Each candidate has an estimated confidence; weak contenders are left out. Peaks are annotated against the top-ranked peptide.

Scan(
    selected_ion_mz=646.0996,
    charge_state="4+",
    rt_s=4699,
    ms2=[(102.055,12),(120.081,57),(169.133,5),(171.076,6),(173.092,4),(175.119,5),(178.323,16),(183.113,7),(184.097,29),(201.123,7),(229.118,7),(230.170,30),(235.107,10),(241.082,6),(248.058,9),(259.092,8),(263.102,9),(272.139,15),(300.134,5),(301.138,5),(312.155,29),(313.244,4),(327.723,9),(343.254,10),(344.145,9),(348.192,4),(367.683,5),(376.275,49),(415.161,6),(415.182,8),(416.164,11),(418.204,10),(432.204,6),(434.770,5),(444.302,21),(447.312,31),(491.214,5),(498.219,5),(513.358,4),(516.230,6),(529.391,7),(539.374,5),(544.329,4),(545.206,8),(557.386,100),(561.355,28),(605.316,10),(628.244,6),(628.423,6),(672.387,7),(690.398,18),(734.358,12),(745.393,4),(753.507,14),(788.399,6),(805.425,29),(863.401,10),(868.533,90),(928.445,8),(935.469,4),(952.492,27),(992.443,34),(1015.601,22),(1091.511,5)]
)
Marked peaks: 102.055 = imm E | 120.081 = imm F | 173.092 = internal TA | 183.113 = internal VT-H2O | 201.123 = internal VT | 230.170 = whole tag | 235.107 = internal DF-CO | 263.102 = internal DF | 312.155 = internal PVD | 343.254 = b1 | 344.145 = internal DK[Succinyl] | 348.192 = internal FVT | 376.275 = y1 | 415.182 = internal ADK[Succinyl] | 444.302 = b2 | 447.312 = y2 | 491.214 = internal DK[Succinyl]F | 516.230 = internal TADK[Succinyl] | 529.391 = a3 | 539.374 = b3-H2O | 544.329 = y3-NH3 | 557.386 = b3 | 561.355 = y3 | 672.387 = y4-H2O | 690.398 = y4 | 734.358 = y10++ | 753.507 = b5 | 788.399 = y5-NH3 | 805.425 = y5 | 868.533 = b6 | 935.469 = y6-NH3 | 952.492 = y6 | 1015.601 = b7
Best candidate: [TMT6plex]-ITLPVDFVTADK[Succinyl]FDENAK[TMT6plex] 0.75

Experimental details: Source species: Mus musculus. The sample: strain: C57BL/6J; material: quadriceps muscle; extract: TiO2 phosphopeptide enrichment (acetyl-lysine flow-through); sex: female; mixed groups: young, aged, aged + Corylin, pooled reference. The proteins were cleaved with trypsin. Instrument | Orbitrap Fusion Lumos.